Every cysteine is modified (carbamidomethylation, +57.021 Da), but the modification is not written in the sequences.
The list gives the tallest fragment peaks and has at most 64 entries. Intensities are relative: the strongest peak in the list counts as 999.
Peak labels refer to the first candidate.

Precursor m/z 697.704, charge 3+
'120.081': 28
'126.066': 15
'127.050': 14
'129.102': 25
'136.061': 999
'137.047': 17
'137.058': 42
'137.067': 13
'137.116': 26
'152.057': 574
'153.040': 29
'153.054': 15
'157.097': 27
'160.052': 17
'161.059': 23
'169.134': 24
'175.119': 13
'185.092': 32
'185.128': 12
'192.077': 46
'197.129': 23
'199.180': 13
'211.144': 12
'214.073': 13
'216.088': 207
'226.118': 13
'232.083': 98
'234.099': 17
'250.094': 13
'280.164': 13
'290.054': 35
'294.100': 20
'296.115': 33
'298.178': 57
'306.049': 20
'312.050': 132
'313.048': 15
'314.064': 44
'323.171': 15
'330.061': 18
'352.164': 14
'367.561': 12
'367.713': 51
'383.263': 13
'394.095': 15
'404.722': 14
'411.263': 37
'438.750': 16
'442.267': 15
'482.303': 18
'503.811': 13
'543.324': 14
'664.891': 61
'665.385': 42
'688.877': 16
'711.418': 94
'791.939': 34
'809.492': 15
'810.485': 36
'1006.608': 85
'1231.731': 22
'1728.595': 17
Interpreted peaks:
* 543.324 = y4
* 711.418 = y6 +PA
* 810.485 = y7 +V
* 1006.608 = y9 +PV
* 503.811 = y9^2+
* 1231.731 = y11 +PQ
* 664.891 = y12^2+ +P
* 185.092 = b2 +SP
* 298.178 = b3 +L
* 411.263 = b4 +L
* 482.303 = b5 +A
* 137.116 = y1-H2O
* 791.939 = y16-H3PO4^2+
* 280.164 = b3-H2O
* 157.097 = a2
* 383.263 = a4
* 665.385 = y12^2+ M+1
Ranking:
  SPLLAGGS[Phospho]PPQPVVPAHK[Label:13C(6)15N(2)]DK[Label:13C(6)15N(2)] - 0.99
PTMs: phosphorylation on S8, a heavy SILAC label on K18 and a heavy SILAC label on K20
Calculated mass: 2090.0896 Da
Matched intensity: 18%
Organism: Homo sapiens
Neutral mass: 2090.090 Da

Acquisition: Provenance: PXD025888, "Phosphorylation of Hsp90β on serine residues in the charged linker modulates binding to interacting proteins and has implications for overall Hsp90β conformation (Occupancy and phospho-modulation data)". Sample source (organism): Homo sapiens. Instrument for these spectra: Orbitrap Fusion.